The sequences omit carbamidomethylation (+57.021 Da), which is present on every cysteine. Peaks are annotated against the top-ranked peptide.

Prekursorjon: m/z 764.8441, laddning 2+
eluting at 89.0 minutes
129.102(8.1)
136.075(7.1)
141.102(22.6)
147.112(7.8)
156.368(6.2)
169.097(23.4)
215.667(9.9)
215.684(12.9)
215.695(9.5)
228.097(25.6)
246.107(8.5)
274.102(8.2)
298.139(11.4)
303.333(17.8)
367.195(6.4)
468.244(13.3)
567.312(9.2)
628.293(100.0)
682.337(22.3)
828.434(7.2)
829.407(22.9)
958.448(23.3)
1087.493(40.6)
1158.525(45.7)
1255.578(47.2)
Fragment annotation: 147.112 y1 | 367.195 y3 | 468.244 y4 | 567.312 y5 | 682.337 y6 | 829.407 y7 | 958.448 y8 | 1087.493 y9 | 1158.525 y10 | 1255.578 y11 | 628.293 y11++ | 274.102 b3 | 129.102 y1-H2O | 246.107 a3 | 141.102 int PA-CO | 169.097 int PA | 298.139 int PAE | 136.075 imm Y
First choice: DGTPAEEFN[Deamidated]VTGYK
Probability correct: 0.99
Mods: deamidation on N9
Formula: C67H97N15O26
Theoretical neutral mass: 1527.6729 Da
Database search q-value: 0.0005
Observed mass: 1527.674 Da
Residues the ladder does not order: D1-T3, G12-Y13

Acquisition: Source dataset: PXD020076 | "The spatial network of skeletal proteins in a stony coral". Organism: Stylophora pistillata. enzyme=trypsin. Data were collected on Q Exactive HF.